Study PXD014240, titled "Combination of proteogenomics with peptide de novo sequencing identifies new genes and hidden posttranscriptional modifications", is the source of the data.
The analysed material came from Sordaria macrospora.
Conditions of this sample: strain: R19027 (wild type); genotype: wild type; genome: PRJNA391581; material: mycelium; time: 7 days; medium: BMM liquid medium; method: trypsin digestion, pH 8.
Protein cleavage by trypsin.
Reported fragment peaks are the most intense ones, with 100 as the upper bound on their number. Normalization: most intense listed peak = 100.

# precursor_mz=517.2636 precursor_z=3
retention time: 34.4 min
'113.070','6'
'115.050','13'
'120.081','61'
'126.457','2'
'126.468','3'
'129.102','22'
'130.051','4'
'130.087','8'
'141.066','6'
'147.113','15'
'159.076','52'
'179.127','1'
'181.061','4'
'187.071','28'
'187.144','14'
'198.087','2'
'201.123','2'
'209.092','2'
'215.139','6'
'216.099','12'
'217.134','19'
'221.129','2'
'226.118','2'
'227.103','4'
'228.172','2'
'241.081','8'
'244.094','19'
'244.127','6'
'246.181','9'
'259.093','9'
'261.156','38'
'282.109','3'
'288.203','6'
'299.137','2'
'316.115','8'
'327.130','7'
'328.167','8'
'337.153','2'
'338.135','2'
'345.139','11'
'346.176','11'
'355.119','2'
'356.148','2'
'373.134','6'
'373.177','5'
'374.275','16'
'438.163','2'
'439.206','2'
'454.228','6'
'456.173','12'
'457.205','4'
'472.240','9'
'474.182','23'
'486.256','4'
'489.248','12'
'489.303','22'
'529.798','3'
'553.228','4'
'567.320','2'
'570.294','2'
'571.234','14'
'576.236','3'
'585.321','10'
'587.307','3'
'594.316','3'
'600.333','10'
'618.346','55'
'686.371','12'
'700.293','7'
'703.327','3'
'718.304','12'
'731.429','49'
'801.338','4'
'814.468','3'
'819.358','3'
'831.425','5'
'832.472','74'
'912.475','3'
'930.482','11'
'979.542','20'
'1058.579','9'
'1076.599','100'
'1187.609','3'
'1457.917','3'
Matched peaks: 147.113 y1 +K, 246.181 y2 +V, 374.275 y3 +K, 489.303 y4 +D, 618.346 y5 +E, 731.429 y6 +I, 832.472 y7 +T, 979.542 y8 +F, 1076.599 y9 +P, 159.076 b2 +TG, 216.099 b3 +G, 345.139 b4 +E, 474.182 b5 +E, 571.234 b6 +P, 718.304 b7 +F, 819.358 b8 +T, 129.102 y1-H2O, 130.087 y1-NH3, 228.172 y2-H2O, 179.127 y3-NH3++, 600.333 y5-H2O, 814.468 y7-H2O, 1058.579 y9-H2O, 529.798 y9-H2O++, 594.316 y10-H2O++, 141.066 b2-H2O, 198.087 b3-H2O, 327.130 b4-H2O, 456.173 b5-H2O, 553.228 b6-H2O, 700.293 b7-H2O, 801.338 b8-H2O, 115.050 int. GG, 187.071 int. GE, 187.144 int. TI-CO, 209.092 int. EP-H2O, 215.139 int. TI, 227.103 int. EP, 241.081 int. EE-H2O, 244.094 int. GGE, 244.127 int. DK, 259.093 int. EE, 316.115 int. GEE, 328.167 int. PFT-H2O, 346.176 int. PFT, 373.134 int. GGEE, 472.240 int. EDKV, 486.256 int. IEDK, 703.327 int. PFTIED, 120.081 immonium F
Proposed peptides: {"TGGEEPFTIEDKVK": 0.99}
Explained intensity: 81% | Bonds covered: 12 of 13 | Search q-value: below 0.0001 | Source protein: Yeast cell wall synthesis Kre9/Knh1-like N-terminal domain-containing protein (SMACR_01108, A0A8S8ZQT2) | Location: 58-71 | Taxon: Sordaria macrospora